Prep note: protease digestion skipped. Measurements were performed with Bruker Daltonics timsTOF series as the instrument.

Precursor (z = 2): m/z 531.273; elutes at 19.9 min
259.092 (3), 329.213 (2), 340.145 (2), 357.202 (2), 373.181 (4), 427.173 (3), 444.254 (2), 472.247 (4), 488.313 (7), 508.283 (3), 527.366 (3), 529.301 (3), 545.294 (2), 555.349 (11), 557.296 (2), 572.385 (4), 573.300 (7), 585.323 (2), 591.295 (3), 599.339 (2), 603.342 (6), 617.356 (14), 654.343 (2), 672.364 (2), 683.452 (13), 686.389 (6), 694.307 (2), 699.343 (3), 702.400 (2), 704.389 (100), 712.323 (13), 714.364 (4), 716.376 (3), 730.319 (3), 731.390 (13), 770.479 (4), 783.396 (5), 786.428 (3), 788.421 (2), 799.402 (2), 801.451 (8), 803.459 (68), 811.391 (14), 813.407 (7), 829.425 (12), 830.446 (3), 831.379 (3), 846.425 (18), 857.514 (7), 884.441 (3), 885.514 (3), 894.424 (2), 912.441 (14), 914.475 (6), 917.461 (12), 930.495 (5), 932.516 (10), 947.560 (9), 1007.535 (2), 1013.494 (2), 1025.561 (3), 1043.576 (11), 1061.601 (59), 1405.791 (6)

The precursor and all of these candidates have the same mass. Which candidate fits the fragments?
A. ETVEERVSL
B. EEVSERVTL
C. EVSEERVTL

Option B. Match counts for b and y ions: 2 for A, 8 for B and 5 for C.

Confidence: confident, 99%
Ions assigned:
488.313 → y(4)
617.356 → y(5)
704.389 → y(6)
803.459 → y(7)
932.516 → y(8)
259.092 → b(2)
730.319 → b(6)
829.425 → b(7)
599.339 → y(5)-H2O
686.389 → y(6)-H2O
786.428 → y(7)-NH3
914.475 → y(8)-H2O
340.145 → b(3)-H2O
427.173 → b(4)-H2O
712.323 → b(6)-H2O
811.391 → b(7)-H2O
912.441 → b(8)-H2O
373.181 → SER internal
472.247 → VSER internal